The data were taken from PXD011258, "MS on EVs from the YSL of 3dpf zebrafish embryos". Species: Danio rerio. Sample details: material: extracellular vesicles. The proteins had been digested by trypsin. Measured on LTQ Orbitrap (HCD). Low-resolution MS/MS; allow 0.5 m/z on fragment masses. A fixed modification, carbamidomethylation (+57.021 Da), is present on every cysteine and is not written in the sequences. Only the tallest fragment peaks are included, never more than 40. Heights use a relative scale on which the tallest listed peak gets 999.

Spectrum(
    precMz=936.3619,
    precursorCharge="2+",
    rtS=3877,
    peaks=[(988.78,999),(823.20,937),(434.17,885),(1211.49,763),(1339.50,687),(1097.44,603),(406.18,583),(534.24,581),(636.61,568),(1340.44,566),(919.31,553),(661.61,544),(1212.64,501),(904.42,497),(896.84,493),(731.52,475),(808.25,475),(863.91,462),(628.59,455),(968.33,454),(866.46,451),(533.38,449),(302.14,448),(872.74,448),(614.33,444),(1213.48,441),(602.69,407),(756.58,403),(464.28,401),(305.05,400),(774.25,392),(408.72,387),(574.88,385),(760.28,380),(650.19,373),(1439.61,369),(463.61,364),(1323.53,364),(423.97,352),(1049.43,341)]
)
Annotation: 434.17: b3, 1211.49: y9, 1339.50: y10, 1097.44: y8, 406.18: a3, 1340.44: y10 M+1, 1212.64: y9 M+1, 904.42: b7, 808.25: y6, 968.33: y7, 464.28: y3, 305.05: b2
Candidates, best first:
1) [Acetyl]-MMEVQNECMNVCER [fairly confident]
Modified residues: acetylation on the N-terminus
Formula: C71H118N22O27S5
Precursor error: -2.6 ppm
Cleavages seen: 8 of 13
Source protein: Beta-crystallin B1 (crybb1, Q6DGZ8)
Residues: 55-68
Organism: Danio rerio
Neutral mass: 1870.709 Da
Order taken from the database: M1-M2, M9-V11, C12-R14